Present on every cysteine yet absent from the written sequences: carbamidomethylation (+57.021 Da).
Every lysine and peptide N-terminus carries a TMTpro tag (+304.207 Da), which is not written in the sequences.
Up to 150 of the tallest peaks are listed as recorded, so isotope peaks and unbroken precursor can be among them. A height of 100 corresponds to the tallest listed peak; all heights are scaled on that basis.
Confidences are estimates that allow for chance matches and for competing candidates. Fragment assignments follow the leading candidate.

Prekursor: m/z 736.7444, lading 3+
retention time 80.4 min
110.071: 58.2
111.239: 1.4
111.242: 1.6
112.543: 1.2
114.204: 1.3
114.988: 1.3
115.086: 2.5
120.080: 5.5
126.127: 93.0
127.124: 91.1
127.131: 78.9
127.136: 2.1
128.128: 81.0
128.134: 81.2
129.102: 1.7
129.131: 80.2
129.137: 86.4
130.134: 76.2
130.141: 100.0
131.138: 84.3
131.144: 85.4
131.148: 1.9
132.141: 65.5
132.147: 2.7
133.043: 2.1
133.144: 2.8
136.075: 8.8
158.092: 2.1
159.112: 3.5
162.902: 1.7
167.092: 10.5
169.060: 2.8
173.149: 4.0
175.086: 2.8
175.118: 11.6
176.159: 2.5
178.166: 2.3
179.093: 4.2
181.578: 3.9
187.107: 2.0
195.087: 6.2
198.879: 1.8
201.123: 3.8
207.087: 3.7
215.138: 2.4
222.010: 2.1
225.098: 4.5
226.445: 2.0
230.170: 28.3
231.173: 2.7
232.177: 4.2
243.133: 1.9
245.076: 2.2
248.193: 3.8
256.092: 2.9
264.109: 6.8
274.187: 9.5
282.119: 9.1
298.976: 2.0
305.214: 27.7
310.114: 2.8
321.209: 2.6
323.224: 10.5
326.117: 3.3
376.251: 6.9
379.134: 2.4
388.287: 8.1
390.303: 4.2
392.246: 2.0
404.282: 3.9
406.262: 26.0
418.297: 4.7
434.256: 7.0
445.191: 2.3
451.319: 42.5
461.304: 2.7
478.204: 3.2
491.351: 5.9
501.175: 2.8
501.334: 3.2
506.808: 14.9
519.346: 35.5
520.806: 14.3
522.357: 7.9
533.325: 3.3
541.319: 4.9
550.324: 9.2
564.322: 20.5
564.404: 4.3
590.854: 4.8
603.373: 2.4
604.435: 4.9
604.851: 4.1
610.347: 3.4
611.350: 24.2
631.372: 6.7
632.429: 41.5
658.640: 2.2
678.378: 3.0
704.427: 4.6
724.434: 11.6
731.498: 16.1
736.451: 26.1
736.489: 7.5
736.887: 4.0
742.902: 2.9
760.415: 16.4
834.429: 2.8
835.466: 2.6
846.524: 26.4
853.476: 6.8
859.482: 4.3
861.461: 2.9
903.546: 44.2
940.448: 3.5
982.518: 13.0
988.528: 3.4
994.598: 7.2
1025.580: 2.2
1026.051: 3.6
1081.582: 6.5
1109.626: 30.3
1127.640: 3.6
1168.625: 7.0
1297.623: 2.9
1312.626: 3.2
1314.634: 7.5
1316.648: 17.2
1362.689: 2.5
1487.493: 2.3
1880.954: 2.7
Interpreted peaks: 110.071: immonium H, 126.127: reporter ion, 127.124: reporter ion, 127.131: reporter ion, 127.136: reporter ion, 128.128: reporter ion, 128.134: reporter ion, 129.131: reporter ion, 129.137: reporter ion, 130.134: reporter ion, 130.141: reporter ion, 131.138: reporter ion, 131.144: reporter ion, 131.148: reporter ion, 132.141: reporter ion, 132.147: reporter ion, 133.043: immonium C(cam), 133.144: reporter ion, 159.112: SV-28 internal, 167.092: GH-28 internal, 187.107: SV internal, 195.087: GH internal, 207.087: HS-18 internal, 215.138: EL-28 internal, 225.098: HS internal, 243.133: EL internal, 264.109: GHS-18 internal, 282.119: GHS internal, 305.214: intact tag, 310.114: DGH internal, 406.262: b1, 445.191: SVEE internal, 451.319: y1, 491.351: a2, 501.334: b2-18, 519.346: b2, 520.806: b7^2, 564.322: b8^2, 604.435: a3, 604.851: b9-18^2, 611.350: y2, 632.429: b3, 678.378: b10^2, 724.434: y3, 731.498: b4, 742.902: b11^2, 835.466: y4-18, 846.524: b5, 853.476: y4, 903.546: b6, 982.518: y5, 1081.582: y6, 1109.626: b8-18, 1127.640: b8, 1168.625: y7, 1362.689: y9
Assignment: TIIVDGHSVEELCK
Confidence: near certain, 99%
PTMs: only the fixed ones
Elemental formula: C84[13C]14H164N20[15N]4O30S
Monoisotopic mass: 2207.2117 Da
Precursor mass error: -0.1 ppm
Protein: Transketolase (Tkt, P40142)
Precursor neutral mass: 2207.211 Da
Termini: one end was not made by the enzyme

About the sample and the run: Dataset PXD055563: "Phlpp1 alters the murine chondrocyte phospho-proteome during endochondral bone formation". Derived from Mus musculus. Sample conditions: material: chondrocytes; extract: total protein (unenriched); fraction: 02. Protease used: trypsin. MS/MS acquired on Orbitrap Fusion Lumos.